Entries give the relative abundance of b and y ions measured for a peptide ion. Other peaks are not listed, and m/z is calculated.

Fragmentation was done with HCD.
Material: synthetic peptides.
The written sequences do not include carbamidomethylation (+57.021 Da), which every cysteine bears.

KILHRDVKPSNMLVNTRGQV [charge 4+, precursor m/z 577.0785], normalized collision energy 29
118.086; 0.21 = y1 / 242.186; 0.04 = b2 / 382.232; 0.02 = b6²⁺ /
387.217; 0.07 = y7²⁺ / 459.267; 0.07 = y4 / 473.934; 0.28 = b12³⁺ /
495.814; 0.03 = b8²⁺ / 511.629; 0.25 = b13³⁺ / 544.652; 0.08 = b14³⁺ /
560.315; 0.17 = y5 / 587.856; 0.02 = b10²⁺ / 644.878; 0.12 = b11²⁺ /
658.343; 0.03 = y12²⁺ / 668.383; 0.03 = b17³⁺ / 674.358; 1.00 = y6 /
687.390; 0.03 = b18³⁺ / 688.709; 0.07 = y18³⁺ / 710.398; 0.54 = b12²⁺ /
726.404; 0.11 = y19³⁺ / 730.076; 0.15 = b19³⁺ / 766.940; 0.44 = b13²⁺ /
773.426; 0.89 = y7 / 816.474; 0.06 = b14²⁺ / 829.438; 0.03 = y15²⁺ /
886.510; 0.14 = y8 / 990.621; 0.03 = b8 / 1017.551; 0.02 = y9

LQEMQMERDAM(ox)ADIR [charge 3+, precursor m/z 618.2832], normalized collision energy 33
175.119; 0.09 = y1 / 242.150; 0.26 = b2 / 288.203; 1.00 = y2 /
371.193; 0.08 = b3 / 403.230; 0.01 = y3 / 474.267; 0.02 = y4 /
482.237; 0.03 = y8²⁺ / 502.233; 0.01 = b4 / 546.759; 0.04 = y9²⁺ /
612.279; 0.09 = y10²⁺ / 621.302; 0.01 = y5 / 676.308; 0.09 = y11²⁺ /
692.340; 0.03 = y6 / 741.829; 0.15 = y12²⁺ / 806.350; 0.48 = y13²⁺ /
807.367; 0.12 = y7 / 870.379; 0.11 = y14²⁺

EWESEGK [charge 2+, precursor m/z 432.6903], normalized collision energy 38
147.113; 0.62 = y1 / 204.134; 1.00 = y2 / 333.177; 0.17 = y3 /
420.209; 0.46 = y4 / 549.251; 0.36 = y5

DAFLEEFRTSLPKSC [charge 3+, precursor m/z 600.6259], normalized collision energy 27
179.048; 0.03 = y1 / 187.071; 0.20 = b2 / 246.118; 0.01 = y4²⁺ /
266.081; 0.07 = y2 / 334.140; 0.29 = b3 / 394.175; 0.02 = y3 /
447.224; 0.04 = b4 / 474.750; 0.03 = y8²⁺ / 491.228; 0.25 = y4 /
504.743; 0.01 = b8²⁺ / 548.284; 0.14 = y9²⁺ / 555.267; 0.01 = b9²⁺ /
576.266; 0.02 = b5 / 604.312; 0.04 = y5 / 612.806; 0.21 = y10²⁺ /
677.327; 1.00 = y11²⁺ / 691.344; 0.01 = y6 / 705.309; 0.01 = b6 /
733.869; 0.94 = y12²⁺ / 792.392; 0.02 = y7 / 807.403; 0.55 = y13²⁺ /
842.922; 0.01 = y14²⁺ / 948.493; 0.01 = y8 / 1196.558; 0.01 = b10

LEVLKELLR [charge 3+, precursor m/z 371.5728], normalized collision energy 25
175.119; 0.11 = y1 / 201.147; 0.01 = y3²⁺ / 243.134; 0.32 = b2 /
288.203; 0.12 = y2 / 329.716; 0.36 = y5²⁺ / 342.202; 0.08 = b3 /
356.716; 0.01 = b6²⁺ / 386.258; 0.42 = y6²⁺ / 401.287; 0.21 = y3 /
435.792; 0.74 = y7²⁺ / 455.286; 0.01 = b4 / 500.314; 1.00 = y8²⁺ /
530.330; 0.59 = y4 / 583.381; 0.01 = b5 / 658.425; 0.59 = y5 /
712.424; 0.02 = b6 / 771.509; 0.27 = y6 / 825.508; 0.01 = b7

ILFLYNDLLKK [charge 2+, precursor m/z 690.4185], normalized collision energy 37
147.113; 0.12 = y1 / 227.175; 1.00 = b2 / 275.208; 0.27 = y2 /
374.244; 0.27 = b3 / 388.292; 0.17 = y3 / 447.258; 0.04 = y7²⁺ /
487.328; 0.02 = b4 / 501.376; 0.17 = y4 / 503.800; 0.05 = y8²⁺ /
577.334; 0.05 = y9²⁺ / 616.403; 0.09 = y5 / 633.876; 0.01 = y10²⁺ /
730.446; 0.20 = y6 / 879.461; 0.03 = b7 / 893.509; 0.46 = y7 /
1006.593; 0.24 = y8 / 1153.662; 0.26 = y9 / 1266.746; 0.04 = y10

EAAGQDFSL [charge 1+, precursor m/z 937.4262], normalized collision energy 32
201.087; 1.00 = b2 / 219.134; 0.58 = y2 / 272.124; 0.69 = b3 /
329.146; 0.51 = b4 / 457.204; 0.30 = b5 / 572.231; 0.58 = b6